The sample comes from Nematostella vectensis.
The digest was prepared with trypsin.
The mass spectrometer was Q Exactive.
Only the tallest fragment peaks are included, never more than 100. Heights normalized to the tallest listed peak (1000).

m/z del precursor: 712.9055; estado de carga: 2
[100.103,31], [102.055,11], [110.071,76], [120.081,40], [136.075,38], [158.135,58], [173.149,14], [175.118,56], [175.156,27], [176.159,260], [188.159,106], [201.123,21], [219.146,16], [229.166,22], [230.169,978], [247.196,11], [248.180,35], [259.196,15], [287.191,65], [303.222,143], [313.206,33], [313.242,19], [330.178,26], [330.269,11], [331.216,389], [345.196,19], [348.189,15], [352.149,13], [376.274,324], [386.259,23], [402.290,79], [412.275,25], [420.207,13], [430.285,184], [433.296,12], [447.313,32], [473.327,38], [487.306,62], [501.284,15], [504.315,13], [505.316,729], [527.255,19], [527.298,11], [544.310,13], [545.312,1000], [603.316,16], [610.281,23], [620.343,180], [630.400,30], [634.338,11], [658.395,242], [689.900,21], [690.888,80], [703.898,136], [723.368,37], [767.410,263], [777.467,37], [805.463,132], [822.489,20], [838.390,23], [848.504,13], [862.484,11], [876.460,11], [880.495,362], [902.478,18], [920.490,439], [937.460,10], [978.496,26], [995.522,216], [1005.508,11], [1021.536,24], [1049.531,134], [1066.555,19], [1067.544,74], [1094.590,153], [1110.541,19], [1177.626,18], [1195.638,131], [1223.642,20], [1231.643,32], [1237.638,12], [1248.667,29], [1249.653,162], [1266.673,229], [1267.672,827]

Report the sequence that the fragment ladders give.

Charge 2+ and m/z 712.9055 put the neutral mass of the precursor at 1423.796 Da.

Beginning at water plus a proton (19.018), read the y ions from the C-terminus:
y1 376.274: +357.256 = K(+229.16)
y2 505.316: +129.042 = E
y3 620.343: +115.027 = D
y4 767.410: +147.067 = F
y5 880.495: +113.085 = L/I
y6 995.522: +115.027 = D
y7 1094.590: +99.068 = V
What remains between the final y ion and the whole peptide (MH+)? 330.21 = T with the terminal +229.16

Series: b; read from: N-terminus; start: a proton (1.007):
b1 331.216: +330.209 = T with the terminal +229.16
b2 430.285: +99.069 = V
b3 545.312: +115.027 = D
b4 658.395: +113.083 = L/I
b5 805.463: +147.068 = F
b6 920.490: +115.027 = D
b7 1049.531: +129.041 = E
(MH+ - H2O) less the final b ion: 357.26 = K(+229.16)

The assignment is [+229.1629]-TVDIFDEK[+229.1629], and calculation gives its mass as 1423.796 Da. These steps cannot tell L from I.

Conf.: 99%
Identified fragments:
ion	m/z
b3	545.31
intact tag	230.17
y2	505.32
b6	920.49
b1	331.22
y5	880.50
y1	376.27
y4	767.41
b4	658.40
y6	995.52
b2	430.29
y3	620.34
y7	1094.59
a1	303.22
precursor-18^2+	703.90
b7	1049.53
b5	805.46
a2	402.29
y2-18	487.31
immonium F	120.08
a5	777.47
a4	630.40
y6-17	978.50
b2-18	412.28
a7	1021.54
b6-18	902.48
y3-17	603.32
b3-18	527.30
immonium E	102.06
y5-18	862.48